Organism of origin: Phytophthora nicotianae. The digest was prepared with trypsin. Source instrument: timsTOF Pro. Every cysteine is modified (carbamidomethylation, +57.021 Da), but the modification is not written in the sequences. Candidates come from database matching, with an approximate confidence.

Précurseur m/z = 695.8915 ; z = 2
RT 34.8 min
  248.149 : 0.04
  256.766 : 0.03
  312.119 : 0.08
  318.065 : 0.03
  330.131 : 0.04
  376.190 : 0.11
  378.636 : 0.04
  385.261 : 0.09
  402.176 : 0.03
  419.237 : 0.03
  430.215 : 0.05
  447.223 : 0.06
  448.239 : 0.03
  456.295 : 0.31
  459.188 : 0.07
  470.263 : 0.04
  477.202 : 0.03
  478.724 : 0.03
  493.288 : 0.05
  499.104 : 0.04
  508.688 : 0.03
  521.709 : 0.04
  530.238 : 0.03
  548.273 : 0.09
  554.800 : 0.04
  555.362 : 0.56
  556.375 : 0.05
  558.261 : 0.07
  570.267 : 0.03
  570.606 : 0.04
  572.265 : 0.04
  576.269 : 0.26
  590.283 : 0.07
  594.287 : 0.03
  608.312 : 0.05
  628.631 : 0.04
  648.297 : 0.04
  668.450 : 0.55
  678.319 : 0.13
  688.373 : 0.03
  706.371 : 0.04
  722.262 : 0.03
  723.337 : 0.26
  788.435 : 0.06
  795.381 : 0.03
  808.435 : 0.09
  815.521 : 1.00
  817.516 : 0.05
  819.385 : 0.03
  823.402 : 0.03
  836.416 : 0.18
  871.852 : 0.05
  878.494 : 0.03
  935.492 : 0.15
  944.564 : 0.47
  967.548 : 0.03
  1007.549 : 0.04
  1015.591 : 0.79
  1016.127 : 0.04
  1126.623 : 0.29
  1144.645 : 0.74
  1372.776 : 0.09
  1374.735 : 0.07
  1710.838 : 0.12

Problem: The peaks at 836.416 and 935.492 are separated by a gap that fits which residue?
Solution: The observed gap, 99.076, agrees with the residue mass of valine (V), 99.068.

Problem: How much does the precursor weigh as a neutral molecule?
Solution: The value is 1389.768 Da, the product of (m/z − 1.00728) and 2.

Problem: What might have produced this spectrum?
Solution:
- FVEAEFIVAPIR	0.99

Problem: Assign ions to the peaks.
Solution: int EAE-H2O = 312.119; int EAE = 330.131; b3 = 376.190; y3 = 385.261; b4 = 447.223; y4 = 456.295; int EAEF = 477.202; a5 = 548.273; y5 = 555.362; b5-H2O = 558.261; b5 = 576.269; y6 = 668.450; b6 = 723.337; y7 = 815.521; b7 = 836.416; b8 = 935.492; y8 = 944.564; y9 = 1015.591; y10-H2O = 1126.623; y10 = 1144.645

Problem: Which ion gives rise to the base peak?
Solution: m/z 815.521 corresponds to y7, i.e. the last 7 residues (FIVAPIR), charge 1+.

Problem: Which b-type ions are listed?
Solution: b3, b4, b5, b6, b7 and b8.